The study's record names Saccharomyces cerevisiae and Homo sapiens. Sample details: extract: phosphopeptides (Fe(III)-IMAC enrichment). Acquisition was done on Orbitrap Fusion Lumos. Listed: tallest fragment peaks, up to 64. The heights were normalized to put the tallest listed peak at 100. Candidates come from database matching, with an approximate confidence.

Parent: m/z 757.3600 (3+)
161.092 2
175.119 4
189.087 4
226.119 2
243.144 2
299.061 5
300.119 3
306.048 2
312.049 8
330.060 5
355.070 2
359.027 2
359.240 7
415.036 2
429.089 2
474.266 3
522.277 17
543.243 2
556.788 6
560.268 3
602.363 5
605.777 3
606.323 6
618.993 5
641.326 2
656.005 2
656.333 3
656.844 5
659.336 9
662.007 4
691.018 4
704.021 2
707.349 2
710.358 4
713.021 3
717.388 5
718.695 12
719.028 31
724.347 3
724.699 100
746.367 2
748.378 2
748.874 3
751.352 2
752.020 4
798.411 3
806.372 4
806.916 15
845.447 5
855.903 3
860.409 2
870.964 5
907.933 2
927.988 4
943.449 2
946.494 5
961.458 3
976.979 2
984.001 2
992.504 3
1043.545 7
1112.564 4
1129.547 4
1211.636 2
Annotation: y1 +R at 175.119; y3 +AI at 359.240; y4 +D at 474.266; y5 +K at 602.363; y6 +D at 717.388; y7 +Q at 845.447; y8 +T at 946.494; y9 +P at 1043.545; y9++ at 522.277; y10++ +S(ph) at 605.777; y14++ at 806.372; y15++ +V at 855.903; y17++ +NK at 976.979; b2 +TS at 189.087; b5 +ENK at 560.268; b6 +V at 659.336; b7 +S at 746.367; b8 +N at 860.409; b9 +T at 961.458; y10-H3PO4 at 1112.564; y10-H3PO4++ at 556.788; y11-H3PO4 at 1211.636; y11-H3PO4++ at 606.323; y12-H3PO4++ at 656.844; y15-H3PO4++ at 806.916; y16-H3PO4++ at 870.964; y17-H3PO4++ at 927.988; y18-H3PO4++ at 992.504; b3-H2O at 300.119; b5-NH3 at 543.243; b6-H2O at 641.326; b9-H2O at 943.449; b11-H3PO4 at 1129.547; a2 at 161.092; precursor-H3PO4+++ at 724.699; precursor-H2O+++ at 751.352; internal NK at 243.144
Candidate: TSENKVSNTVS(ph)PTQDKDAIR
Confidence in the match: 99%
PTMs: phosphorylation on S11 | Molecular formula: C89H153N28O39P | Theoretical neutral mass: 2269.0587 Da | Bond coverage: 16 of 19 | Observed mass: 2269.058 Da | Residues whose order the peaks leave open: T1-S2, N4-K5, A18-I19